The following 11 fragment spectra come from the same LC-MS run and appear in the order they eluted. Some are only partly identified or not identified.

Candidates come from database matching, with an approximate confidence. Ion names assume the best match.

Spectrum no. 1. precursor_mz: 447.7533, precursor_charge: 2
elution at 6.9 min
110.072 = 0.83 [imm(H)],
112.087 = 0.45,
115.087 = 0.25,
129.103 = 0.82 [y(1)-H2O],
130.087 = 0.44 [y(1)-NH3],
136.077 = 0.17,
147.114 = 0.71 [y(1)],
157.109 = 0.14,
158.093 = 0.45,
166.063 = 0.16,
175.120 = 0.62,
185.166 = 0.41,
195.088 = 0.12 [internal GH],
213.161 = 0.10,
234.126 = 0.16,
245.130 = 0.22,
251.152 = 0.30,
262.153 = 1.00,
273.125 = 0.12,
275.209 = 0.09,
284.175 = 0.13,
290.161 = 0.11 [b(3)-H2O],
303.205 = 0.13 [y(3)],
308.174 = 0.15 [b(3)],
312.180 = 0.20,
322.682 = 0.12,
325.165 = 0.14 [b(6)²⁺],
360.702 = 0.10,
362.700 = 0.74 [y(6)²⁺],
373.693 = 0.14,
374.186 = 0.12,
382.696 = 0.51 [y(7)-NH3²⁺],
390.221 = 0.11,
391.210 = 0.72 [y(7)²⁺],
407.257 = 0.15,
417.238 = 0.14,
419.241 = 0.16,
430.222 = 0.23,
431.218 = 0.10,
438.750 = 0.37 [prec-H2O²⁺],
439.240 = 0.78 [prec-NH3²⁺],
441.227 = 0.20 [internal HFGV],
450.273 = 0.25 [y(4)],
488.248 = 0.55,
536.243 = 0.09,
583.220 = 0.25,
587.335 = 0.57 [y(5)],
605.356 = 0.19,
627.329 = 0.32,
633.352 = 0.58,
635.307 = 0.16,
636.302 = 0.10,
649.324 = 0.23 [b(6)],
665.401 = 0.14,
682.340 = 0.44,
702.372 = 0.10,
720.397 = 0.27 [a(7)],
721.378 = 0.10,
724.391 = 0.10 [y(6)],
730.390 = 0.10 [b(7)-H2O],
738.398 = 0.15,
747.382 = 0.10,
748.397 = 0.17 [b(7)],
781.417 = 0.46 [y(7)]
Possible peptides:
1. LGHHFGVK [98%]
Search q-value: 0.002; Order not fixed by the main ion series: none

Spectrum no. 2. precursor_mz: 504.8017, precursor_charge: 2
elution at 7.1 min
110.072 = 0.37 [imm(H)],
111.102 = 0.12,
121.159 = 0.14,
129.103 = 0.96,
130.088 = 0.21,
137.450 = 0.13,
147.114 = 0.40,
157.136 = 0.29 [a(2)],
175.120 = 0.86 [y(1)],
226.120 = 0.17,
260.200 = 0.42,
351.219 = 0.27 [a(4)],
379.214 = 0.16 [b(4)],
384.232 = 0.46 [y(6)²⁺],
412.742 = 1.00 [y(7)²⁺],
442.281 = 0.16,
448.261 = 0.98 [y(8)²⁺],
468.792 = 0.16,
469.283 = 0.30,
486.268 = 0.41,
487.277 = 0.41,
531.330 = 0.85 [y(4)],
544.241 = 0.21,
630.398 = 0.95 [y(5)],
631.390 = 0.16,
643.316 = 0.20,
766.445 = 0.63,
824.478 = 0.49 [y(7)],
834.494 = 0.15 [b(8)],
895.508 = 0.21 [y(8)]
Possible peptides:
1. LAGHVKLDR [90%]
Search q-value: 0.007; Order not fixed by the main ion series: K6-D8

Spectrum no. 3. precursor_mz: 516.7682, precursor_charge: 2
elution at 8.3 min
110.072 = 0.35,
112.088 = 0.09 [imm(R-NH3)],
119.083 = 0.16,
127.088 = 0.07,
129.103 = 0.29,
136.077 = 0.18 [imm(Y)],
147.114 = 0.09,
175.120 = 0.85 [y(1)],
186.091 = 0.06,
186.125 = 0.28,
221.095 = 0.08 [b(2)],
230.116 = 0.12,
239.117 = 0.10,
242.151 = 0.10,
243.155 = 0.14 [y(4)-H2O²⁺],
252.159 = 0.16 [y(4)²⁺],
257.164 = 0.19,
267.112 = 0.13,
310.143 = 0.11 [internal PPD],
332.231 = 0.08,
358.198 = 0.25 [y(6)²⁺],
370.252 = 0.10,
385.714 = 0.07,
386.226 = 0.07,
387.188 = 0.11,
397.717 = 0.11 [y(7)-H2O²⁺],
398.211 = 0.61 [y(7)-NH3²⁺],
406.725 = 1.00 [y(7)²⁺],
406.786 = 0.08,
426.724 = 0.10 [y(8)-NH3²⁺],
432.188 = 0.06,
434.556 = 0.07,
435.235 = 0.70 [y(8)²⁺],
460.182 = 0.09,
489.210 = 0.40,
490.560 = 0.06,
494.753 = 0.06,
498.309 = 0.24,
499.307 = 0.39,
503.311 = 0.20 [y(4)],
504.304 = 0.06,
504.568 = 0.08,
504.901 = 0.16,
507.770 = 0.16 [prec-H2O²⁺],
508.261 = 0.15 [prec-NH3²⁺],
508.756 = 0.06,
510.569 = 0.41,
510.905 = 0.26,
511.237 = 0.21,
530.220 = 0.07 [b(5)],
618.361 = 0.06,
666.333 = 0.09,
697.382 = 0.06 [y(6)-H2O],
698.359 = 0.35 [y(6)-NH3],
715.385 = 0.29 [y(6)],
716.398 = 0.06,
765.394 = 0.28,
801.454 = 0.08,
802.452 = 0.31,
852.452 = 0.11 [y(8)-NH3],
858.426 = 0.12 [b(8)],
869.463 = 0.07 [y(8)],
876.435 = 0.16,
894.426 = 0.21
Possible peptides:
1. YGPPDATRR [60%]
2. something else [40%]

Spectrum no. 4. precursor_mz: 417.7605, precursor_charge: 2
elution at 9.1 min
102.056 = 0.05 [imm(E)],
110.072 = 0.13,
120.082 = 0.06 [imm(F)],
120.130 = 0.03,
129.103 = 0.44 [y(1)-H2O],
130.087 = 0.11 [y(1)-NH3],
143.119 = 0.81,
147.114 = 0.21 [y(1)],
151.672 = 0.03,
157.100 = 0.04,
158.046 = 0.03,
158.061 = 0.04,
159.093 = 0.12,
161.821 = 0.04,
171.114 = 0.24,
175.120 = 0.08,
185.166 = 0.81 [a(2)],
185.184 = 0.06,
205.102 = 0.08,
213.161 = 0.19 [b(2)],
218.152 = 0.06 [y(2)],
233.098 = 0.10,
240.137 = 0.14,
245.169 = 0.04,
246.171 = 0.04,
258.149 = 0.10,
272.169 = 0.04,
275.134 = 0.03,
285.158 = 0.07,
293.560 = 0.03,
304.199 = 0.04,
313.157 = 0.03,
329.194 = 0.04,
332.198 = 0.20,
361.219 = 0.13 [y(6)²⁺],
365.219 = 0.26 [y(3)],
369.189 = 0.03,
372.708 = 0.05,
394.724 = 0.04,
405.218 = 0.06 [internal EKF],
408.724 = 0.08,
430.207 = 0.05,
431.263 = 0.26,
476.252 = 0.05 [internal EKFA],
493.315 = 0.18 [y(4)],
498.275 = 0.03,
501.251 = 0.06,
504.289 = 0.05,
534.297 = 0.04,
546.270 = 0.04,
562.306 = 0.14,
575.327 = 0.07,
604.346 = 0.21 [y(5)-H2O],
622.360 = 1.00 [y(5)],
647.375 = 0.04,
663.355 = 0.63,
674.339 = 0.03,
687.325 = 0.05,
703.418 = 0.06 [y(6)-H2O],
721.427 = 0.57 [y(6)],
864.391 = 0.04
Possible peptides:
1. LVEKFAK [98%]
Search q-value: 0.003; Order not fixed by the main ion series: none

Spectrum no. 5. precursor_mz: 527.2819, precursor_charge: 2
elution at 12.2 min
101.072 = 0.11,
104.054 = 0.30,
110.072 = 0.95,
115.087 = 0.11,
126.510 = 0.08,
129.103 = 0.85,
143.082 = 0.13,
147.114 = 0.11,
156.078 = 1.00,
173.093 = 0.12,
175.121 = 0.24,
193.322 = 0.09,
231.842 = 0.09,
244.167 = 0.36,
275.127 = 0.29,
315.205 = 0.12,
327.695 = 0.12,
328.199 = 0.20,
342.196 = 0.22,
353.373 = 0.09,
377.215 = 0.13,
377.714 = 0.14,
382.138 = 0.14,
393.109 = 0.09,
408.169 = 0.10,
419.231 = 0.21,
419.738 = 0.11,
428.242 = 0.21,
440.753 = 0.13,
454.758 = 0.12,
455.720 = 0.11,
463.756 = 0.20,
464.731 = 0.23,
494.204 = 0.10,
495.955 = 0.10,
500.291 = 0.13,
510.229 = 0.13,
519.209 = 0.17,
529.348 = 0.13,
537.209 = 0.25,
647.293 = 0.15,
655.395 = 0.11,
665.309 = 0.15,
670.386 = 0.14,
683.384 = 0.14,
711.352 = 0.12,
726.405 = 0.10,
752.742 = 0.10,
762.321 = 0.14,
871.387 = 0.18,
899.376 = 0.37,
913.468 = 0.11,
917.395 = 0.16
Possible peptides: no peptide assigned

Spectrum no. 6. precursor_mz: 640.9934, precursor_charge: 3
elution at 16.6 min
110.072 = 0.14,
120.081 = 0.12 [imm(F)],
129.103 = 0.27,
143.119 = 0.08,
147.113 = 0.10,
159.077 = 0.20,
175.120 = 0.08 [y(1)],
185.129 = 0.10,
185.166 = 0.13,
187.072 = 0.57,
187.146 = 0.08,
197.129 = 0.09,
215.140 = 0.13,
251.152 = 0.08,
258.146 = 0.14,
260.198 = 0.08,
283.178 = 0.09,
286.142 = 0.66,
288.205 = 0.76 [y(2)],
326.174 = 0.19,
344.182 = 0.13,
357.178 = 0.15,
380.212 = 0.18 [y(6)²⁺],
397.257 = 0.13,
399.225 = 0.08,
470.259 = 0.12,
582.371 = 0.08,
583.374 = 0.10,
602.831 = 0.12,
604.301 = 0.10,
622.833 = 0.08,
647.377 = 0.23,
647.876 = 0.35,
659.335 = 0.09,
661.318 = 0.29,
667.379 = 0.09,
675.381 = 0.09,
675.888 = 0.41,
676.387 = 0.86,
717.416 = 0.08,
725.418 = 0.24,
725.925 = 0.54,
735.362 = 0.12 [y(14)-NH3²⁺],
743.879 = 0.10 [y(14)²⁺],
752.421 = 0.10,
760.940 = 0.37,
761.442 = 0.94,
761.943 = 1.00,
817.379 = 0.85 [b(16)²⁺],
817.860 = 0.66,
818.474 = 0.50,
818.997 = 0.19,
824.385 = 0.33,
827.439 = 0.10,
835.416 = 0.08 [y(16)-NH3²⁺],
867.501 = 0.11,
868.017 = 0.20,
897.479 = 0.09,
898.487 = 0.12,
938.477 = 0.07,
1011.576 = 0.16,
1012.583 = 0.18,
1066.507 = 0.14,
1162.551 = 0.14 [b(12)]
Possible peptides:
1. FSTVAGERGAADAERDIR [55%]
2. something else [45%]
Apparently also in the isolation window: GEVIAVGPGKLAEDGKHLK, charge 3, m/z 640.03; its peaks: 147.113 (y(1)), 187.072 (b(2)), 260.198 (y(2)), 286.142 (b(3)), 397.257 (y(3)), 399.225 (b(4)), 897.479 (y(8))

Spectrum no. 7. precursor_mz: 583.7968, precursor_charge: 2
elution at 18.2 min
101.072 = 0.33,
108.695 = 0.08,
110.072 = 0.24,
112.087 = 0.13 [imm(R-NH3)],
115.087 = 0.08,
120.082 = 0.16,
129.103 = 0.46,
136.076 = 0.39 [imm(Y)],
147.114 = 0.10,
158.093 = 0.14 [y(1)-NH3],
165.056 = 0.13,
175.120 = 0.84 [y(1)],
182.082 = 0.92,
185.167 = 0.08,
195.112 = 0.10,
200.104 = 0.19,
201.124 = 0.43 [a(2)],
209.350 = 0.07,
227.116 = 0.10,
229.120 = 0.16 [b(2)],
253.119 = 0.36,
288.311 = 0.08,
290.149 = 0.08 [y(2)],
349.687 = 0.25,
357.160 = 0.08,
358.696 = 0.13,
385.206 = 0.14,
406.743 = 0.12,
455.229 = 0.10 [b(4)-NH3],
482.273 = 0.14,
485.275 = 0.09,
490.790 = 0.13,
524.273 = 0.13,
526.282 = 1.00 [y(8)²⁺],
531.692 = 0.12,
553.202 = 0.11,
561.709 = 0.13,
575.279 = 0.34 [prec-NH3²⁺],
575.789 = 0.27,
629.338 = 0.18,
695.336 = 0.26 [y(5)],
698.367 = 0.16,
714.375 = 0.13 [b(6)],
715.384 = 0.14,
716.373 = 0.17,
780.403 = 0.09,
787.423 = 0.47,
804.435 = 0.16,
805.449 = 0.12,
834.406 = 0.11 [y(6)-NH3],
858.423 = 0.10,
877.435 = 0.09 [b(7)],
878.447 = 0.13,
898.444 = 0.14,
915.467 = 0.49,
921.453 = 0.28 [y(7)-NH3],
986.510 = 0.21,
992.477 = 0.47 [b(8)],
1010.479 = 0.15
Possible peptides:
1. DLSRLEYDR [90%]
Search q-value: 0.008; Order not fixed by the main ion series: S3-R4, L5-E6

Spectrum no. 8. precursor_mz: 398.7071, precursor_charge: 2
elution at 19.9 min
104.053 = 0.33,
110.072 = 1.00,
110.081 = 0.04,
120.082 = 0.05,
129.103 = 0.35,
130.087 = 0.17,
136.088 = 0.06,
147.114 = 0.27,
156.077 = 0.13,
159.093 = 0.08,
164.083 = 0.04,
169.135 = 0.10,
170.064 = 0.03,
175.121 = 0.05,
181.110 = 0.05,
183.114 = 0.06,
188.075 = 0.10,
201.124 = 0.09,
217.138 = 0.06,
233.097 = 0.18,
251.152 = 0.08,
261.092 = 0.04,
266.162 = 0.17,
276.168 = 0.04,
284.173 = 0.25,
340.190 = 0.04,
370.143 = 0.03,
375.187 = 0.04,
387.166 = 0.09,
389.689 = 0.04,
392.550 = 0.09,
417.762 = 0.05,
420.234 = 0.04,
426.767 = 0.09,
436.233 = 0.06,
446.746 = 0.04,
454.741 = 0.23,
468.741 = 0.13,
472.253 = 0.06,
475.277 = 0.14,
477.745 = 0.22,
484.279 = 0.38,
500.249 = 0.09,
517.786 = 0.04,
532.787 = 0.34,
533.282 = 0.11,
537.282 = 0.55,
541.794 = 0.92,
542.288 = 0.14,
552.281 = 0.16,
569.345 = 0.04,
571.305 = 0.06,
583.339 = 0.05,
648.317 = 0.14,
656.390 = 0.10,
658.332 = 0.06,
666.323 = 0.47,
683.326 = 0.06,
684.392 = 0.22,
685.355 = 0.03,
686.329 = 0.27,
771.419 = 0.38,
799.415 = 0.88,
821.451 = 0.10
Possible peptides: unknown

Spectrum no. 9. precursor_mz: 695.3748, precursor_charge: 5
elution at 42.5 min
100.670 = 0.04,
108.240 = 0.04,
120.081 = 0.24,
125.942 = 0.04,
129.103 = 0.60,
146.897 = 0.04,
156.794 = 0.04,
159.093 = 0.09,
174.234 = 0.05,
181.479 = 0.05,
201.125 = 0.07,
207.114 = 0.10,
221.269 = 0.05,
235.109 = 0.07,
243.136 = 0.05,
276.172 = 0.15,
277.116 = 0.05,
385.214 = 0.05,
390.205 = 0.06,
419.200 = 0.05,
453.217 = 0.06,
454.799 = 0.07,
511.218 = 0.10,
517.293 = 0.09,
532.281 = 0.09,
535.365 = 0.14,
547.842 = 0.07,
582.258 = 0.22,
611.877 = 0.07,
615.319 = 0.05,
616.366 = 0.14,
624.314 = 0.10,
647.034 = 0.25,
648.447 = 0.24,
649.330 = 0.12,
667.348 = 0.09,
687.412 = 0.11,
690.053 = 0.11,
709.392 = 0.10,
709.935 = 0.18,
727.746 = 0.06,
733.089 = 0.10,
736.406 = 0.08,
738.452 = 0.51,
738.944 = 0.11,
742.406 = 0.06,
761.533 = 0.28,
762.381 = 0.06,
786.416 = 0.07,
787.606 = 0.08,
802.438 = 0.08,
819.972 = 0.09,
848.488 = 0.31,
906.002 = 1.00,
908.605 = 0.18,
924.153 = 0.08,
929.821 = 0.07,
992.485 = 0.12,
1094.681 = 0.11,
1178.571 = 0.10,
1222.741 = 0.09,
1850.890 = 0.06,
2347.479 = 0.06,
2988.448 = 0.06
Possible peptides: no reliable match

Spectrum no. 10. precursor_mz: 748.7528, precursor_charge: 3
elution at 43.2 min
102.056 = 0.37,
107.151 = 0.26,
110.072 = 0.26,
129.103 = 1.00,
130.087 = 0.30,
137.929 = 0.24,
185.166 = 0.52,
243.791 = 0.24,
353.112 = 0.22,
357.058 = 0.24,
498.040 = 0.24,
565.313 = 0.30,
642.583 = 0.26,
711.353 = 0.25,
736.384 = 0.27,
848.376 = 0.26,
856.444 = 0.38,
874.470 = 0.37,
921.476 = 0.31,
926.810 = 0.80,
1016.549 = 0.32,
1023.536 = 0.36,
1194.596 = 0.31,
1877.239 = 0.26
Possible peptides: unidentified

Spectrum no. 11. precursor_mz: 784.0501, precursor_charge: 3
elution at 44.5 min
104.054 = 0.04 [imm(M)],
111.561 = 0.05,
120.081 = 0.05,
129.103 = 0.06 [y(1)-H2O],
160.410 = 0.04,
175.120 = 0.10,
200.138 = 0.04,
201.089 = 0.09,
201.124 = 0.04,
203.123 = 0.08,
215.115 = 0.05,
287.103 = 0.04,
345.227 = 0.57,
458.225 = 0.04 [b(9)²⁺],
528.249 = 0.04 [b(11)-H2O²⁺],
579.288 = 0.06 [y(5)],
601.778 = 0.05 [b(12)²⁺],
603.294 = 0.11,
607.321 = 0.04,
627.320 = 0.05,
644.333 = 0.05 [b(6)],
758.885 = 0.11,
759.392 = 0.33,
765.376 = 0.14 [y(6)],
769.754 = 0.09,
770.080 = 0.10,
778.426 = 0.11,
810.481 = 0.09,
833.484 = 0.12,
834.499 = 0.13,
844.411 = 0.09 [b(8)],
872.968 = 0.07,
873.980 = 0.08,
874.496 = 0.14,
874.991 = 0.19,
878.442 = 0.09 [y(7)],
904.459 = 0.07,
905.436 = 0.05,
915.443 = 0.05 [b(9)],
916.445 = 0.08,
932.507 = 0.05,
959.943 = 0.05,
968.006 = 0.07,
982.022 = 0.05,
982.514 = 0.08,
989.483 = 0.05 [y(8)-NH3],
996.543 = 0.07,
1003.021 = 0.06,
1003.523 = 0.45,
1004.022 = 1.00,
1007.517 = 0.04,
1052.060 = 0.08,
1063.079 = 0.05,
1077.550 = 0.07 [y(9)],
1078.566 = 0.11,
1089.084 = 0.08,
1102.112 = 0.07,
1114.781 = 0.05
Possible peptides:
1. GMGRELAEASAEAAQLWTMAEK [90%]
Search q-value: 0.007; Order not fixed by the main ion series: G1-L6, A7-E8, S10-E12, A14-Q15, T18-K22

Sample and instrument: The sample: material: cells; genotype: wild type; treatment: electron donor: ethanol; dose: 20 mM; medium: sulfate basal medium with cobalt and vitamin B12; time: mid-exponential phase. Digestion enzyme: trypsin. Setup: Orbitrap Exploris 480, HCD.